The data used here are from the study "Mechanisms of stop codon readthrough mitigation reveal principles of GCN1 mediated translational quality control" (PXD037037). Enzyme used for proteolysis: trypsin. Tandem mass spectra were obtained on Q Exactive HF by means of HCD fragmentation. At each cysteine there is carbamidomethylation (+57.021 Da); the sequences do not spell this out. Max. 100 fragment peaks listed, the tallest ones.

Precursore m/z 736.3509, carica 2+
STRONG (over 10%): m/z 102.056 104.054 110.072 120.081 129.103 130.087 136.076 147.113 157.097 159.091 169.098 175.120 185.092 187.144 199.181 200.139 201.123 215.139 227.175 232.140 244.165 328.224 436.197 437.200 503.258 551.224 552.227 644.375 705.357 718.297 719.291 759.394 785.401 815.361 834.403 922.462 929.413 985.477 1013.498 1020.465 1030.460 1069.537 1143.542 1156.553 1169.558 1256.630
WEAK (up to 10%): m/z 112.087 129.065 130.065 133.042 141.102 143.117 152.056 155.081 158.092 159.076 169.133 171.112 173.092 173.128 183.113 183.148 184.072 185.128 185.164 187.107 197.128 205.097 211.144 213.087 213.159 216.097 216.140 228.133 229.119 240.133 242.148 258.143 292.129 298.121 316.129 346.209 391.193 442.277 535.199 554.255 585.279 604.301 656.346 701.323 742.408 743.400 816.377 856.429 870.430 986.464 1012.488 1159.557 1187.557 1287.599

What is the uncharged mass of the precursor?
First m/z − 1.00728, then × 2: 1470.687 Da.

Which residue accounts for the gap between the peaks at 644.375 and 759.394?
That is a gap of 115.019, so it matches aspartate (D) (residue mass 115.027).

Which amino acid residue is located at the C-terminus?
Arginine, symbol R.

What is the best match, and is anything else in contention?
* SPMSFYDTTPLGR [0.99]

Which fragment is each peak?
immonium M at 104.054 | immonium R-NH3 at 112.087 | immonium F at 120.081 | immonium Y at 136.076 | a2 at 157.097 | y1-NH3 at 158.092 | y1 at 175.120 | b2 at 185.092 | y2 at 232.140 | b3-H2O at 298.121 | b3 at 316.129 | y4 at 442.277 | y6 at 644.375 | y7 at 759.394 | y8 at 922.462 | y9 at 1069.537 | y10 at 1156.553 | y11 at 1287.599

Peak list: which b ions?
b2 and b3.

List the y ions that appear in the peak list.
y1, y2, y4, y6, y7, y8, y9, y10 and y11.

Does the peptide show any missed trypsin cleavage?
Zero missed sites.

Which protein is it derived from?
Multidrug resistance protein mrp-7 (mrp-7, Q9U2G5, Caenorhabditis elegans), residues 1045 to 1057.